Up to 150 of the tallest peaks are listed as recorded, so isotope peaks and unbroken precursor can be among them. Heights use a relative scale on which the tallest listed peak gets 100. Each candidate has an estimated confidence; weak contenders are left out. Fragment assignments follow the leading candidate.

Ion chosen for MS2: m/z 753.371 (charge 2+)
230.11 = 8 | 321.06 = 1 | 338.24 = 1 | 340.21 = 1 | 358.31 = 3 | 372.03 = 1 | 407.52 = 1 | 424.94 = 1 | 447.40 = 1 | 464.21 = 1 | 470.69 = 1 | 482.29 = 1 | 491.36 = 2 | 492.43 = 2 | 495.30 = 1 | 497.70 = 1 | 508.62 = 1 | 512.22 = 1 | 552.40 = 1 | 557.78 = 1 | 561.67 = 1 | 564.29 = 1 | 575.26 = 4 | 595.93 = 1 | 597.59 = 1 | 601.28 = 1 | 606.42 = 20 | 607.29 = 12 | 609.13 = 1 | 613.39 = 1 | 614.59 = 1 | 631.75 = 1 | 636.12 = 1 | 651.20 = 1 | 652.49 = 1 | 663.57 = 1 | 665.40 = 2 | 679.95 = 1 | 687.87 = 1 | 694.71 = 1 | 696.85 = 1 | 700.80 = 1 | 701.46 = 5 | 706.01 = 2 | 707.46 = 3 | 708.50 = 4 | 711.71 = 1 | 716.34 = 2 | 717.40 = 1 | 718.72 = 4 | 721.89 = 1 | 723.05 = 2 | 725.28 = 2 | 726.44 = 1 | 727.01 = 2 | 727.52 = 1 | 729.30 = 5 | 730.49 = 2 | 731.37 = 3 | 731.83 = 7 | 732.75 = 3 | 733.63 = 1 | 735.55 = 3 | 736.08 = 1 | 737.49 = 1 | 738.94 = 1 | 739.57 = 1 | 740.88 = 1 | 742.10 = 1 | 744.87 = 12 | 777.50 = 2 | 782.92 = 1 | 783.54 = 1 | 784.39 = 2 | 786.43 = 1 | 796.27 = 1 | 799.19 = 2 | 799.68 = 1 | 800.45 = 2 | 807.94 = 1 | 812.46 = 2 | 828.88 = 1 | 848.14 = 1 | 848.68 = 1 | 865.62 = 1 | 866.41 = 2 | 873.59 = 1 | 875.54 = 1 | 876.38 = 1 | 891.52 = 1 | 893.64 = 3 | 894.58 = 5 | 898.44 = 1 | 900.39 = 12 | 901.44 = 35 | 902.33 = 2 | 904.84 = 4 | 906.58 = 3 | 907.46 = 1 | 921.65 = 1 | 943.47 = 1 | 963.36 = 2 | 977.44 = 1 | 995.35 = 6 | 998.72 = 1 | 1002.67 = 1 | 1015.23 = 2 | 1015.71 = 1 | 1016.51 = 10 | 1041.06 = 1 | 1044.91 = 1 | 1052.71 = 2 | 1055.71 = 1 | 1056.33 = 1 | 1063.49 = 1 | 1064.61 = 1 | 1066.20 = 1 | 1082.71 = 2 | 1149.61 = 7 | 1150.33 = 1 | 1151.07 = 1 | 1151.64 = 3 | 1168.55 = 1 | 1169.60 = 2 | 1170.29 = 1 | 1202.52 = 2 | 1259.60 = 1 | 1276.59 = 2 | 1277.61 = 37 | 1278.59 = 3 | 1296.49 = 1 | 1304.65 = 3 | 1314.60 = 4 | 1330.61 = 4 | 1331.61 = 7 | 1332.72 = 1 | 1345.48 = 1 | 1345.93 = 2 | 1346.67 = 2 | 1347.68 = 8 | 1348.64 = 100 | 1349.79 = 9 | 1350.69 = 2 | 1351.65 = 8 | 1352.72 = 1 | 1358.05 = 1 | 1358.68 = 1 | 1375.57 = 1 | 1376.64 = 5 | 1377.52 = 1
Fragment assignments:
b2	606.42
b3	707.46
b4	893.64
y7	900.39
b8	1331.61
b8 isotope	1332.72
Peptide: [TMTpro]-WDTWTSSYR, probability 0.90
Chemical formula: C63[13C]7H97N15[15N]2O20 | Explained intensity: 9% | Bond coverage: 4 of 8 | Species: Mus musculus | Observed mass: 1504.727 Da

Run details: Source organism: Mus musculus. Recorded for this sample: material: retina; mixed conditions: nine mouse strains at 4, 12 and 18 months, both sexes, plus pooled carrier channel. The digesting enzyme was trypsin. Instrument: Orbitrap Eclipse (fragmentation by CID). Fragment tolerance: 0.5 m/z.